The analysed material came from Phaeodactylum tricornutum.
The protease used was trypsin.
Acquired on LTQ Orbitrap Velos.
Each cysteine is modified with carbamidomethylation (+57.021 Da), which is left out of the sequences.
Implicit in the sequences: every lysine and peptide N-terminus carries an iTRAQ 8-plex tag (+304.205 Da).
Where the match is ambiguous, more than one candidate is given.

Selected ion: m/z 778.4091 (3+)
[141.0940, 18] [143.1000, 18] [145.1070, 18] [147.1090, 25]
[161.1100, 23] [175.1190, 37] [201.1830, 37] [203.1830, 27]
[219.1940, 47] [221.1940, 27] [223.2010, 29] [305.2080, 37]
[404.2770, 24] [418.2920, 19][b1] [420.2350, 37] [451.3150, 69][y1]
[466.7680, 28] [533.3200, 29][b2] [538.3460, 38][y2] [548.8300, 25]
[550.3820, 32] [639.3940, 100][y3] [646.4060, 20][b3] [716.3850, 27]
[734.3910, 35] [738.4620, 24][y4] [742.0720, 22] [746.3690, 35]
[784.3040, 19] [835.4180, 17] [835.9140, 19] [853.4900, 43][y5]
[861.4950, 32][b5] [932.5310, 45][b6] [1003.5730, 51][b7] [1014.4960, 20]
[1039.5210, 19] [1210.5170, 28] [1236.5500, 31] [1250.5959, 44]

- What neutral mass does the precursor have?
  The expression (m/z − 1.00728) × 3 evaluates to 2332.205 Da.

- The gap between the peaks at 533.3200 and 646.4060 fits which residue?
  Spacing 113.0860 -> leucine or isoleucine (L/I), residue mass 113.0841.

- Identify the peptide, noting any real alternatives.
  LDLSQAASM(ox)DGADVTSK 99%

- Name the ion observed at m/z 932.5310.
  m/z 932.5310 is b6: the first 6 residues (LDLSQA), charge 1+.